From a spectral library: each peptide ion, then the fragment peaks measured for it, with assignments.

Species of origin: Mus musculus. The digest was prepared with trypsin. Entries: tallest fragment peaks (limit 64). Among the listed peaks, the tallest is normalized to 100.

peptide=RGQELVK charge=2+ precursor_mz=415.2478
101.071 [7] imm. Q / 102.055 [10] imm. E / 110.072 [38] / 112.076 [20] / 112.087 [6] imm. R-NH3 / 115.087 [9]
119.082 [5] / 120.081 [49] / 122.072 [5] / 129.066 [5] / 129.102 [93] y1-H2O / 130.086 [70] y1-NH3
136.076 [8] / 141.102 [6] / 143.081 [7] / 147.113 [89] y1 / 157.108 [6] / 167.093 [13]
169.097 [4] / 175.119 [27] / 194.624 [7] / 203.117 [5] / 214.086 [17] / 218.150 [4]
223.155 [19] / 226.118 [5] / 231.113 [6] / 236.119 [7] b4++ / 246.181 [18] y2 / 248.160 [7]
251.150 [14] / 258.144 [11] / 271.151 [5] / 288.667 [5] / 295.109 [4] / 342.186 [12] b3
344.975 [16] / 380.690 [5] / 383.189 [9] / 406.233 [13] / 406.726 [20] / 429.214 [27]
430.241 [4] / 443.229 [8] / 454.204 [6] b4-NH3 / 471.230 [95] b4 / 484.730 [11] / 487.228 [6]
493.735 [4] / 517.266 [6] / 525.794 [18] / 535.273 [14] / 556.323 [18] a5 / 567.290 [6] b5-NH3
571.782 [6] / 584.315 [100] b5 / 618.311 [9] / 655.389 [65] a6 / 673.373 [5] / 682.306 [9]
683.385 [60] b6 / 688.399 [8] / 700.409 [4] / 701.403 [8]
Estimated probability: 0.95

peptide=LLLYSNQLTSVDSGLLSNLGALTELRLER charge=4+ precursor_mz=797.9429
101.071 [7] imm. Q / 110.071 [6] / 120.081 [26] / 129.102 [14] / 136.076 [35] imm. Y / 147.113 [9]
159.091 [7] / 159.112 [10] int SV-CO / 175.119 [26] y1 / 183.148 [6] / 187.107 [7] int SV / 199.180 [41] a2
201.123 [9] int LS / 211.144 [7] / 216.098 [10] / 227.175 [50] b2 / 228.133 [6] int NL / 242.150 [7] int QL
249.159 [7] / 329.182 [6] / 340.259 [18] b3 / 373.156 [6] / 486.246 [5] / 532.288 [13]
558.309 [6] / 573.293 [7] / 579.337 [23] y10++ / 606.289 [7] / 616.362 [6] / 635.877 [12] y11++
686.425 [6] y5 / 692.898 [29] y12++ / 719.372 [6] / 728.397 [6] / 736.414 [100] y13++ / 752.400 [8]
784.437 [6] y14-NH3++ / 792.956 [88] y14++ / 815.432 [8] b7-NH3 / 816.460 [7] / 817.405 [9] / 832.455 [18] b7
849.500 [29] y15++ / 873.505 [14] / 878.008 [50] y16++ / 899.486 [5] y7-NH3 / 921.523 [56] y17++ / 930.493 [9]
945.537 [10] b8 / 970.046 [8] / 970.531 [15] y18-NH3++ / 979.039 [88] y18++ / 982.519 [11] / 1020.571 [18]
1028.577 [16] y19++ / 1063.580 [6] y20-NH3++ / 1072.094 [22] y20++ / 1097.604 [7] / 1113.609 [7] y21-H2O++ / 1115.609 [6] b10-H2O
1122.616 [23] y21++ / 1133.647 [9] / 1140.627 [6] y10-NH3 / 1145.584 [11]
Estimated probability: 0.99

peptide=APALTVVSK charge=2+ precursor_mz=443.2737
101.071 [26] / 102.055 [15] / 110.072 [47] / 120.081 [32] / 129.102 [80] y1-H2O / 130.065 [32]
130.086 [37] y1-NH3 / 132.081 [21] / 133.061 [39] / 136.076 [49] / 141.102 [77] a2 / 144.081 [13]
147.113 [57] y1 / 157.061 [20] / 157.133 [13] / 159.076 [12] / 159.092 [17] / 169.097 [63] b2
170.060 [8] / 173.128 [55] / 175.119 [34] / 183.113 [9] / 187.086 [13] / 198.088 [11]
201.124 [24] / 207.111 [13] / 215.138 [11] / 225.101 [9] / 234.145 [34] y2 / 240.134 [20] b3
244.165 [9] / 248.161 [29] / 249.123 [9] / 258.145 [8] / 270.124 [45] / 276.064 [8]
280.108 [12] / 282.182 [13] int PAL / 288.134 [12] / 298.118 [17] / 306.658 [10] / 321.177 [15]
333.213 [19] y3 / 342.177 [17] / 361.244 [10] / 367.235 [12] / 385.243 [10] int ALTV / 407.755 [100] y8++
426.191 [8] / 432.281 [10] y4 / 458.235 [11] / 497.262 [8] / 497.755 [10] / 509.317 [11]
533.330 [31] y5 / 555.292 [14] / 609.364 [11] / 610.365 [20] / 612.310 [31] / 646.414 [46] y6
651.306 [11] / 683.346 [41] / 717.450 [76] y7 / 814.503 [10] y8
Estimated probability: 0.99

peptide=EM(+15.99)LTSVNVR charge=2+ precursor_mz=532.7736
101.071 [5] / 102.055 [6] a1 / 110.072 [5] / 120.081 [14] / 129.102 [22] / 130.087 [6]
136.076 [9] / 139.086 [3] / 143.118 [26] / 144.081 [5] / 147.113 [11] / 158.093 [5] y1-NH3
167.081 [28] / 171.113 [8] / 173.127 [4] / 175.119 [25] y1 / 178.050 [5] / 185.091 [9]
186.123 [3] int VN-CO / 187.144 [6] int LT-CO / 195.076 [37] / 196.061 [22] / 200.102 [4] / 201.123 [4]
213.087 [16] b2-CH4SO / 214.118 [4] int VN / 215.139 [8] int LT / 218.149 [4] / 231.079 [4] / 233.131 [4] int M(+15.99)L-CO
249.123 [5] / 255.145 [4] / 259.074 [63] b2-H2O / 261.125 [3] int M(+15.99)L / 274.188 [6] y2 / 277.086 [22] b2
280.165 [8] / 289.186 [3] / 306.158 [4] / 308.160 [4] / 326.170 [3] b3-CH4SO / 344.163 [8]
350.684 [3] / 371.206 [6] y3-NH3 / 372.159 [10] b3-H2O / 388.229 [19] y3 / 409.207 [7] / 455.196 [4]
468.298 [6] / 473.204 [10] b4-H2O / 474.259 [3] / 482.765 [7] / 487.298 [22] y4 / 515.274 [3]
574.330 [84] y5 / 603.307 [3] / 631.347 [5] / 657.369 [6] y6-H2O / 675.378 [100] y6 / 685.358 [3]
700.357 [4] / 770.452 [10] y7-H2O / 787.399 [6] / 788.462 [88] y7
Estimated probability: 0.99

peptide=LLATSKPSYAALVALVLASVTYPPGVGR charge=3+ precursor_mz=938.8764
101.071 [5] / 110.072 [5] / 120.081 [23] / 129.102 [14] / 136.076 [19] imm. Y / 138.055 [6]
147.113 [5] / 157.134 [5] int LA-CO / 159.092 [6] / 173.128 [5] / 175.119 [19] y1 / 185.128 [6] int LA
185.164 [7] int LV-CO / 199.180 [7] a2 / 213.159 [9] int LV / 227.175 [9] b2 / 230.114 [5] / 232.139 [9] y2
242.150 [5] / 272.166 [5] / 284.198 [8] int ALV / 298.213 [6] b3 / 355.233 [5] int AALV / 388.224 [5] y4
449.165 [6] / 452.287 [6] / 485.282 [9] y5 / 501.306 [5] / 522.306 [5] / 552.309 [31] b11++
564.325 [5] / 565.296 [5] / 565.380 [6] / 566.375 [5] / 582.335 [100] y6 / 603.315 [7] int PSYAAL
608.849 [49] b12++ / 614.389 [8] b6 / 637.865 [5] / 644.370 [6] / 658.383 [68] b13++ / 664.440 [5]
665.441 [8] / 693.902 [75] b14++ / 702.387 [6] / 718.390 [11] / 719.385 [6] / 745.401 [33] y7
750.447 [28] b15++ / 799.974 [15] b16++ / 846.445 [54] y8 / 881.450 [11] / 945.508 [20] y9 / 980.511 [7]
1014.525 [5] y10-H2O / 1032.546 [46] y10 / 1097.614 [8] / 1103.595 [47] b11 / 1128.579 [6] / 1160.621 [5]
1216.679 [32] b12 / 1315.740 [11] b13 / 1386.780 [9] b14 / 1499.852 [5] y15
Estimated probability: 0.99